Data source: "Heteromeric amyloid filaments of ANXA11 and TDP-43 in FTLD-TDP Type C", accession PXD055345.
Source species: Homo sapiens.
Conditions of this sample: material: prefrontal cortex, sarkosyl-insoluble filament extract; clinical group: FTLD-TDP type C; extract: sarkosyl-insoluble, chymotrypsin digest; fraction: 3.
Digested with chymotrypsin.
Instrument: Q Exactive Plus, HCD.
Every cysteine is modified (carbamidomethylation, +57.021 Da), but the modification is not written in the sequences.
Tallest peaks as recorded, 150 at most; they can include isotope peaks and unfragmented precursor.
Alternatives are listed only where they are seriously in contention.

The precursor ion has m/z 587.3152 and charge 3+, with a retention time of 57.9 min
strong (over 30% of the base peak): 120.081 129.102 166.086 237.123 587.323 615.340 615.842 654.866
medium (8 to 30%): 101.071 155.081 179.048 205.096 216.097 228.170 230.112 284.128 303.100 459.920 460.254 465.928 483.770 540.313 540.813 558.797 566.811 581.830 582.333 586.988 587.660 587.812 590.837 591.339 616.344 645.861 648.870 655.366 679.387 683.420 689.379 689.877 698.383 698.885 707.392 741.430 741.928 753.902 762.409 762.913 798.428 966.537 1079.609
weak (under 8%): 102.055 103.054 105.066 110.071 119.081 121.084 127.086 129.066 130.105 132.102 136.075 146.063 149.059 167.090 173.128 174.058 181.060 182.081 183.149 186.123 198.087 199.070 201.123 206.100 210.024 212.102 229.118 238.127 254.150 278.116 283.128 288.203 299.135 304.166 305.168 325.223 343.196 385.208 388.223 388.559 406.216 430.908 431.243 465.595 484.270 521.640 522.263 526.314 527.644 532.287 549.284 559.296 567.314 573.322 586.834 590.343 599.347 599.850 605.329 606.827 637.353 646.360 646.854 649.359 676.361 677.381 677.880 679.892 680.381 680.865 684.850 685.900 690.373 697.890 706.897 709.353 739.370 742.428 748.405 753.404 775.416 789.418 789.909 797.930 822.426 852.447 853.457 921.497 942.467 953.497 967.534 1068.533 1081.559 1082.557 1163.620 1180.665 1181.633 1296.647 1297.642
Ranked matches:
* VKDLARPGEITQSQAF	firm, 99%
Modifications: none
Monoisotopic mass: 1758.9264 Da
Error: -1.5 ppm
Matched intensity: 47%
Backbone bonds with an ion: 10 of 15
Species: Homo sapiens
Peak identities:
ion	m/z
y1	166.086
y2	237.123
b2	228.170
b3	343.196
b6	683.420
b9	966.537
b9 2+	483.770
b10	1079.609
b10 2+	540.313
b11	1180.665
b11 2+	590.837
b12 2+	654.866
b13 2+	698.383
b14 2+	762.409
b15 2+	797.930
y15-NH3 2+	822.426
b11-H2O 2+	581.830
b12-H2O 2+	645.861
b13-H2O 2+	689.379
b14-H2O 2+	753.404
b14-NH3 2+	753.902
b15-NH3 2+	789.418
int PG-CO	127.086
int PG	155.081
int QS-H2O	198.087
int DL-CO	201.123
int TQ-H2O	212.102
int QS	216.097
int DL	229.118
int TQ	230.112
imm Q	101.071
imm E	102.055
imm F	120.081
imm F M+1	121.084
y1 M+1	167.090
y2 M+1	238.127
b9 2+ M+1	484.270
b10 2+ M+1	540.813
b11-H2O 2+ M+1	582.333
b11 2+ M+1	591.339
b12-H2O 2+ M+1	646.360
b12 2+ M+1	655.366
b13-H2O 2+ M+1	689.877
b13-H2O 2+ M+2	690.373
b13 2+ M+1	698.885
b14 2+ M+1	762.913
b15 2+ M+1	798.428
b9 M+1	967.534